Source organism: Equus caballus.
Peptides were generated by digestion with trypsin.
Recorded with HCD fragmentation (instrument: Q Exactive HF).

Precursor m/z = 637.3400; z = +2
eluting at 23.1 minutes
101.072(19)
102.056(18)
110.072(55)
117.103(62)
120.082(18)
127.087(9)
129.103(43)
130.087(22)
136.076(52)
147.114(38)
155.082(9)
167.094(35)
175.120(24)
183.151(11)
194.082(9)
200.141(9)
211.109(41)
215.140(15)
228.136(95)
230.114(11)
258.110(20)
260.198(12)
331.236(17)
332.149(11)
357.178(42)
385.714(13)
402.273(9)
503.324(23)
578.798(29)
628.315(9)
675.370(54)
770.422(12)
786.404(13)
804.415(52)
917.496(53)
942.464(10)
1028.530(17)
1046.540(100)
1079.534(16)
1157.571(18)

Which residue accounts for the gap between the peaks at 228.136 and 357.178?
The gap amounts to 129.042; the matching residue is glutamate (E) at residue mass 129.043.

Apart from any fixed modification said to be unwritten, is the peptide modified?
None.

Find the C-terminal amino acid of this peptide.
Lysine, written K.

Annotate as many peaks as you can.
y(1)+ = 147.114, y(2)+ = 260.198, y(3)+ = 331.236, y(4)+ = 402.273, y(5)+ = 503.324, y(7)+ = 675.370, y(8)+ = 804.415, y(9)+ = 917.496, y(10)+ = 1046.540, b(2)+ = 228.136, b(3)+ = 357.178, y(1)-H2O+ = 129.103, y(1)-NH3+ = 130.087, y(8)-H2O+ = 786.404, y(10)-H2O+ = 1028.530, y(11)-NH3+ = 1157.571, y(11)-H2O++ = 578.798, b(2)-NH3+ = 211.109, a(2)+ = 200.141, int QE-CO = 230.114, int QE = 258.110, Imm-Q = 101.072, Imm-E = 102.056

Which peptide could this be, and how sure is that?
VQELEGDTAALK (near certain)

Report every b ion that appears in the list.
b2 and b3.

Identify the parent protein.
Bone marrow stromal antigen 2 (BST2, A0A9L0TJT0), residues 142 to 153.